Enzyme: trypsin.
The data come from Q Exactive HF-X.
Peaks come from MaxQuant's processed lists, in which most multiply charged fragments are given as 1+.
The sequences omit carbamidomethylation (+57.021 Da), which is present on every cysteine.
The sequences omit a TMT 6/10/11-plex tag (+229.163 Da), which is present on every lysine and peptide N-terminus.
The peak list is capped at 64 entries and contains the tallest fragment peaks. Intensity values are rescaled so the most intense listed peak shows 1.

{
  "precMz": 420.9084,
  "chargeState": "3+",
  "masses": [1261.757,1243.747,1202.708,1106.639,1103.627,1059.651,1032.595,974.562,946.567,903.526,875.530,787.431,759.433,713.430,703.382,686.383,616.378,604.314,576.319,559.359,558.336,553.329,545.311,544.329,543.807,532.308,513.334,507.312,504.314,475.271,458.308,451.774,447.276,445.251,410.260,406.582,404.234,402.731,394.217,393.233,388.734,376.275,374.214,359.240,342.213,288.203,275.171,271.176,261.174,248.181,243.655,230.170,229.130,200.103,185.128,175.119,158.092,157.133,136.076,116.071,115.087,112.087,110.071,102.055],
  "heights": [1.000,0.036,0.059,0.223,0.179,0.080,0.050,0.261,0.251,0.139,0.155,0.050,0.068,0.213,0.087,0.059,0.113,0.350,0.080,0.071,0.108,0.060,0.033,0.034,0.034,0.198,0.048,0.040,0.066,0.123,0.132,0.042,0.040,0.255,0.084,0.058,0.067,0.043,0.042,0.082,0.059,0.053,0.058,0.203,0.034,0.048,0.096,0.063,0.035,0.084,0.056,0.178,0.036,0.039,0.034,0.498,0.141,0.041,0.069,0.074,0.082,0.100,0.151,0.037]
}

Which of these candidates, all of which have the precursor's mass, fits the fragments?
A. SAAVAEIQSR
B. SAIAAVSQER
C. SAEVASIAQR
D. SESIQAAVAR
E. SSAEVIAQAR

Which one? E, SSAEVIAQAR. The number of matched b and y ions is 3 for A, 1 for B, 2 for C, 1 for D and 8 for E.

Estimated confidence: near certain
Assignments:
175.12	y1+
374.21	y3+
445.25	y4+
558.34	y5+
404.23	b2+
475.27	b3+
604.31	b4+
703.38	b5+
158.09	y1-NH3+
229.13	y2-NH3+
447.28	a3+
576.32	a4+
102.06	imm. E
112.09	imm. R-NH3
230.17	cleaved tag